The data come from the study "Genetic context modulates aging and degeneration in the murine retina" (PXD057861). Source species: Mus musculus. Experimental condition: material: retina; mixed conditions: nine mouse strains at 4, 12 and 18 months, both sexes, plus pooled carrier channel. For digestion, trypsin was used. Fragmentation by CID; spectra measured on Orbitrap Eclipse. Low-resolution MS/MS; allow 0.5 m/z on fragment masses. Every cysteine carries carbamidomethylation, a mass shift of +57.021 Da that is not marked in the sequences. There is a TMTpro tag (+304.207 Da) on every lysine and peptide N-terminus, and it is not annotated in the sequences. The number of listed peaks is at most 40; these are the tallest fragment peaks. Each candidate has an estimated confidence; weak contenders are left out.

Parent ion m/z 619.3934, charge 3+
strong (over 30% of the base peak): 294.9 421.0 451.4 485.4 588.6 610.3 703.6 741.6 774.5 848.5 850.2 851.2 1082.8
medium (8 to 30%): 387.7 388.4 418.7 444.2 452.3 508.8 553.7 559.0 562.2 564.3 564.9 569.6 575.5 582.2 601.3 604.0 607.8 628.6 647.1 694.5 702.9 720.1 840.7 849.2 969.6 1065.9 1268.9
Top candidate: IPLLVELWHK
Confidence: 99%
Competing matches: none
Formula: C78[13C]14H148N16[15N]4O19
Monoisotopic mass: 1855.1581 Da
Mass error: +0.2 ppm
Explained intensity: 58%
Backbone bonds with an ion: 8 of 9
Protein match: Centrosomal protein of 120 kDa (Cep120, Q7TSG1)
Location: 531-540
Organism: Mus musculus
Neutral mass: 1855.158 Da
Order not fixed by the main ion series: P2-L3
Annotated peaks: {"451.4": "y1+", "588.6": "y2+", "1082.8": "b7+", "741.6": "b4+", "774.5": "y3+", "421.0": "b5++", "703.6": "b9++", "294.9": "y2++", "485.4": "b6++", "720.1": "y9++", "969.6": "b6+", "508.8": "y5++", "387.7": "y3++", "1268.9": "b8+", "694.5": "b9-H2O++", "452.3": "y1+ iso1", "840.7": "b5+", "628.6": "b3+"}